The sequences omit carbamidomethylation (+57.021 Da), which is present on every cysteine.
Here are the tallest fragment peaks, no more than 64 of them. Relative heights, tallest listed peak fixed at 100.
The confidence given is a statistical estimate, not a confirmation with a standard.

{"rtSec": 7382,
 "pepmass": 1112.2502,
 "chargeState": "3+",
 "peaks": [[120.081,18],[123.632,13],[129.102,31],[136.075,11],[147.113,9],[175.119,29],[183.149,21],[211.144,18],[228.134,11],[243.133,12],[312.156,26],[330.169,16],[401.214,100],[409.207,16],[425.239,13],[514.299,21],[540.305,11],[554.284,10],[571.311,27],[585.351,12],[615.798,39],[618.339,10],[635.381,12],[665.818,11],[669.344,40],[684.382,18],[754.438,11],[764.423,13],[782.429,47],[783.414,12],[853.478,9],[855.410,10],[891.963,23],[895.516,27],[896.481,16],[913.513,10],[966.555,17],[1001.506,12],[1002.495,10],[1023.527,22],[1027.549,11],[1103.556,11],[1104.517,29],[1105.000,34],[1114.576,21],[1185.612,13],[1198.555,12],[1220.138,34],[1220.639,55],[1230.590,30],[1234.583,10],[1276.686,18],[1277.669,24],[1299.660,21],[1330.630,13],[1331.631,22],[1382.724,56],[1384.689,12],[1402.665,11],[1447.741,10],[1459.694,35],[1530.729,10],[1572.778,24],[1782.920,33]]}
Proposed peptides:
* KLEAEPDLPLVQPVFITVDPERDDVAAMAR	90%
Mods: none; Precursor mass error: +0.3 ppm; Intensity explained: 32%; Bonds covered: 8 of 29; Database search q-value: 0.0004; Residues the ladder does not order: K1-E5, P6-D7, P9-Q12, P13-I16, T17-D19, P20-D24, V25-A29
Peak annotations:
* 1382.724 = y25^2+
* 1220.639 = y22^2+ isotope
* 615.798 = y11^2+
* 1220.138 = y22^2+
* 1230.590 = y11
* 175.119 = y1
* 571.311 = b5
* 895.516 = b16^2+
* 312.156 = int(VDP)
* 1276.686 = y23^2+
* 120.081 = Imm-F
* 896.481 = b8
* 425.239 = b4-NH3
* 635.381 = int(PDLPLV)
* 1001.506 = y18^2+
* 618.339 = y6
* 554.284 = b5-NH3

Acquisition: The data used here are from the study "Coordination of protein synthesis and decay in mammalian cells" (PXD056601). The sample was sourced from Mus musculus. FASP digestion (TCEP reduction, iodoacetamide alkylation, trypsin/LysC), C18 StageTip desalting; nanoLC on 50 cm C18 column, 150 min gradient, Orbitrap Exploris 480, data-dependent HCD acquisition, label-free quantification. The peptides come from proteins digested with trypsin. Spectra from Orbitrap Exploris 480, fragmentation method HCD.